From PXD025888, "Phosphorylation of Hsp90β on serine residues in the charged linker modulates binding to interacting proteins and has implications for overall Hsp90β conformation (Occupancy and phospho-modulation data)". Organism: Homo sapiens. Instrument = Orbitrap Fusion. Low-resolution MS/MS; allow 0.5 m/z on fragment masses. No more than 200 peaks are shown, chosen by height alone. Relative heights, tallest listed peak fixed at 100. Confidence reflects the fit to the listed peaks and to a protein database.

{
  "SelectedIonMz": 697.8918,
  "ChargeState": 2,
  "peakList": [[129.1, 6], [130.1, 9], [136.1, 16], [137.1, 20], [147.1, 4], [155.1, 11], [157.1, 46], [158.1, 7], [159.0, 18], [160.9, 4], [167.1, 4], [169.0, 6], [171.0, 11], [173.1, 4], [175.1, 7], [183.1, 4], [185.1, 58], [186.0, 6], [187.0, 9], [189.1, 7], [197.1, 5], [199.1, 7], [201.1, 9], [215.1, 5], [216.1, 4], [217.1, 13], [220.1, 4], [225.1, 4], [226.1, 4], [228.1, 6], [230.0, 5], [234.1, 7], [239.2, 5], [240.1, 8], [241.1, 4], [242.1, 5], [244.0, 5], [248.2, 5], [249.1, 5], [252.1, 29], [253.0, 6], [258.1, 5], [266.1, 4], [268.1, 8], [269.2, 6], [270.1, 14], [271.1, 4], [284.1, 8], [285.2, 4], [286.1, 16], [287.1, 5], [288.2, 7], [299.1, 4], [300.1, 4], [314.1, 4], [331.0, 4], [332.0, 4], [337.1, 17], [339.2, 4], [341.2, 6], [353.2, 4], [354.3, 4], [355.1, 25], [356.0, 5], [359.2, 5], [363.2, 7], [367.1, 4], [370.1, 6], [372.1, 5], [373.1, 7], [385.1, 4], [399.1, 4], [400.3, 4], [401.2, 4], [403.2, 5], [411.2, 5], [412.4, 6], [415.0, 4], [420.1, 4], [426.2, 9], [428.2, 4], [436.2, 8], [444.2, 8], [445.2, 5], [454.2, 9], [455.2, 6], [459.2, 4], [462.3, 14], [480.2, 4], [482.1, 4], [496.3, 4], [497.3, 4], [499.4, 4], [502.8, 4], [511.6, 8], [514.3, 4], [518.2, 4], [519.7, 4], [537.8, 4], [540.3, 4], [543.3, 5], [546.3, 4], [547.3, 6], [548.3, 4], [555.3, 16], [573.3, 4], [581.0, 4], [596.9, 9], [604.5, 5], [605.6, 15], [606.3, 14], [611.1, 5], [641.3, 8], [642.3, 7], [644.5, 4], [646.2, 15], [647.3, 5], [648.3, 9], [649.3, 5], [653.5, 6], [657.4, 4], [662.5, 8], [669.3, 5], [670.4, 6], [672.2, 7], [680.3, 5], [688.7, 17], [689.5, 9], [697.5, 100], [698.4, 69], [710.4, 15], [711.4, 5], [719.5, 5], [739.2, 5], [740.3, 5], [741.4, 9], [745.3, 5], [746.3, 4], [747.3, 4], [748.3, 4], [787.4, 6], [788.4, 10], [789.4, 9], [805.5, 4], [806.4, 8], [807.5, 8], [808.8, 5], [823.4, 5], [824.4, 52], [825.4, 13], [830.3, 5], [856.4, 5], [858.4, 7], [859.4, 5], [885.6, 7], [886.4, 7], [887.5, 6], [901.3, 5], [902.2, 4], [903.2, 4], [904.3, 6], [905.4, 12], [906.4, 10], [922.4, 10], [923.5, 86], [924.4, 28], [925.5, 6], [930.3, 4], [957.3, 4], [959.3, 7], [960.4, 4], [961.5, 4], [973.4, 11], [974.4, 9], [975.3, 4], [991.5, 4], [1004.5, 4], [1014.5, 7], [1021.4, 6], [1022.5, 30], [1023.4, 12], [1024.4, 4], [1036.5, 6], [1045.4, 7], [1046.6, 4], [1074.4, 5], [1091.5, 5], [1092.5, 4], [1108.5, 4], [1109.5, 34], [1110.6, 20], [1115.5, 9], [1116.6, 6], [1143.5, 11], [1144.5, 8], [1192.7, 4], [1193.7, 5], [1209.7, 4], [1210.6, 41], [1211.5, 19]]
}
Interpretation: ALTSVVNYR[Label:13C(6)15N(4)]EPK[Label:13C(6)15N(2)]
Confidence: 99%
Modifications: a heavy SILAC label on R9 and a heavy SILAC label on K12
Chemical formula: C49[13C]12H101N11[15N]6O19
Monoisotopic mass: 1393.7684 Da
Error: +0.4 ppm
Protein: Cullin-2 (CUL2, Q13617)
Residues: 371-382
Species: Homo sapiens
Measured neutral mass: 1393.769 Da
Fragment annotation:
ion	m/z
y1	155.1
y2	252.1
y4	547.3
y5	710.4
y6	824.4
y7	923.5
y7^2	462.3
y8	1022.5
y9	1109.5
y9^2	555.3
y10	1210.6
y11^2	662.5
b2	185.1
b3	286.1
b4	373.1
b9	1014.5
b10	1143.5
y1-H2O	137.1
y2-H2O	234.1
y3-H2O	363.2
y6-H2O	806.4
y7-H2O	905.4
y8-H2O	1004.5
y9-H2O	1091.5
b2-H2O	167.1
b3-H2O	268.1
b4-H2O	355.1
b5-H2O	454.2
a2	157.1
a5	444.2
precursor-H2O^2	688.7
imm Y	136.1
b4-H2O isotope	356.0
y5 isotope	711.4
y6 isotope	825.4
y7 isotope	924.4
y8 isotope	1023.4
y9 isotope	1110.6
b10 isotope	1144.5
y10 isotope	1211.5